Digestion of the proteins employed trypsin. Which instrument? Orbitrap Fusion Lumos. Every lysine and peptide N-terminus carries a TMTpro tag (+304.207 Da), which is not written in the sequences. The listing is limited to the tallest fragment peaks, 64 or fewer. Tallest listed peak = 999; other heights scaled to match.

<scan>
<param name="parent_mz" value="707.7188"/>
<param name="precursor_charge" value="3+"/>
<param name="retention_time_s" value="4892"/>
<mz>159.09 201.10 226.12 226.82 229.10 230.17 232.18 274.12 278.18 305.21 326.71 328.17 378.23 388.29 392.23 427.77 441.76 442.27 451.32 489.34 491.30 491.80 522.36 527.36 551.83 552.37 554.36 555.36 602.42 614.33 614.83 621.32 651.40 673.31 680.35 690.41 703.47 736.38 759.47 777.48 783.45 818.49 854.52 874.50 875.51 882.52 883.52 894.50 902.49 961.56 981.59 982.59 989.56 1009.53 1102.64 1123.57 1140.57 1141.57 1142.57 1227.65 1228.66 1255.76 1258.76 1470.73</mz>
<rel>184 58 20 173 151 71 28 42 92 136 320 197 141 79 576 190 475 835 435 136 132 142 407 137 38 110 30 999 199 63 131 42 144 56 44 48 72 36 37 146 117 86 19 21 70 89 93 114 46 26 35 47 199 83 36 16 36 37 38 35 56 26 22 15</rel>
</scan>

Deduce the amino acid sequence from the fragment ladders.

Precursor m/z 707.7188, charge 3+, neutral mass 2120.135 Da.

y ions in order from the C-terminus, measured from water plus a proton (19.018):
y1 451.32: +432.30 = K(+304.21)
y2 522.36: +71.04 = A
y3 651.40: +129.04 = E
y5 894.50: +243.10 = a gap, perhaps D + Q, or E + N, or G + W
y6 1009.53: +115.03 = D
y7 1140.57: +131.04 = M
The gap from the last y ion to the whole peptide (MH+) is 980.57, which corresponds to an unread stretch

Beginning at a proton (1.007), read the b ions from the N-terminus:
b1 442.27: +441.26 = H with the terminal +304.21
b2 555.36: +113.09 = L/I
b4 783.45: +228.09 = a gap, perhaps M + P, or N + N
b5 882.52: +99.07 = V
b6 981.59: +99.07 = V
b8 1227.65: +246.06 = a gap, perhaps D + M

Together the steps give HL[228.09 Da]VVMD[243.10 Da]EAK, with each open stretch written as its mass. L is written for L/I.

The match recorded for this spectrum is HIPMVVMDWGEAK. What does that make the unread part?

228.09 Da is PM, whose residues add up to 228.093.
243.10 Da is WG, whose residues add up to 243.101.
The peptide's calculated mass is 2120.141 Da.

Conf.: 0.99
Matched peaks: imm(W) (159.09); PM-CO internal (201.10); PM internal (229.10); b2++ (278.18); tag ion (305.21); b3++ (326.71); PMV internal (328.17); b4++ (392.23); b5++ (441.76); b1 (442.27); y1 (451.32); b6++ (491.30); b6++ 13C (491.80); y2 (522.36); a2 (527.36); b2 (555.36); b8++ (614.33); y3 (651.40); PMVVMD internal (673.31); y4-H2O (690.41); b4 (783.45); a5 (854.52); b5 (882.52); b5 13C (883.52); y5 (894.50); b6 (981.59); y6 (1009.53); y7 (1140.57); y7 13C (1141.57); y7 13C2 (1142.57); b8 (1227.65)